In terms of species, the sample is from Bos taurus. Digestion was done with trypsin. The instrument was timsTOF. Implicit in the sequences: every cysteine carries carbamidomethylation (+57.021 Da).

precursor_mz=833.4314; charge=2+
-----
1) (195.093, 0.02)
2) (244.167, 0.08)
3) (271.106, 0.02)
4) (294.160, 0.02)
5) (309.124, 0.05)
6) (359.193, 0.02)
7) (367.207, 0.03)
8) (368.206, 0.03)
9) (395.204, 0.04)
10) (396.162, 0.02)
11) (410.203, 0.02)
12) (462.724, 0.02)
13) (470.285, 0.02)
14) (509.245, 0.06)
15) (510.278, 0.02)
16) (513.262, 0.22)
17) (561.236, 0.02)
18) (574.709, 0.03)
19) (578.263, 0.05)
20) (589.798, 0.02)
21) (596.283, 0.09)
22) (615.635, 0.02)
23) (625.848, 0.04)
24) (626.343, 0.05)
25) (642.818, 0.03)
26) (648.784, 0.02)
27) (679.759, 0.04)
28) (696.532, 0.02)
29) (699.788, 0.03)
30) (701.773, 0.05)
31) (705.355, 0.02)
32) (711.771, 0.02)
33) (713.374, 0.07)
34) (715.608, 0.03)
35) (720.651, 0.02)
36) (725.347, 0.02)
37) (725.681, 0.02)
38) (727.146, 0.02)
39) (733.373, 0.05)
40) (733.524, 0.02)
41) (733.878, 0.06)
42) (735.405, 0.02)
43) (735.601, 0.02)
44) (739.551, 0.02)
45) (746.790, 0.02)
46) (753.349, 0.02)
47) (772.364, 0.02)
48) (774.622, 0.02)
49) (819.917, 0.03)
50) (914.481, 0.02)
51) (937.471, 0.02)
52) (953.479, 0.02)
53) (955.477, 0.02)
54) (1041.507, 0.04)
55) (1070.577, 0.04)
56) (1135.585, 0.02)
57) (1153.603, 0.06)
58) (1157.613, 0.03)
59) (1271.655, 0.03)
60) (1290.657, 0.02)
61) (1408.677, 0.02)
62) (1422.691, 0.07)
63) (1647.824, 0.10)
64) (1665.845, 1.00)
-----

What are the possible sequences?
VTGHNSPLFSLPGDPK
Certainty: 99%

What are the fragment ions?
244.17 y2
359.19 y3
367.21 a4
395.20 b4
396.16 internal GHNS
509.25 b5
513.26 y5
578.26 b6-H2O
596.28 b6
626.34 y6
713.37 y7
733.37 y14 2+
733.88 y14 2+ iso1
953.48 b9
1070.58 y10
1135.59 b11-H2O
1153.60 b11
1157.61 y11
1271.66 y12
1290.66 b13-NH3
1422.69 b14
1665.85 parent

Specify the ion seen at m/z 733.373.
mz=733.373; ion=y14 2+; description=the last 14 residues (GHNSPLFSLPGDPK), charge 2+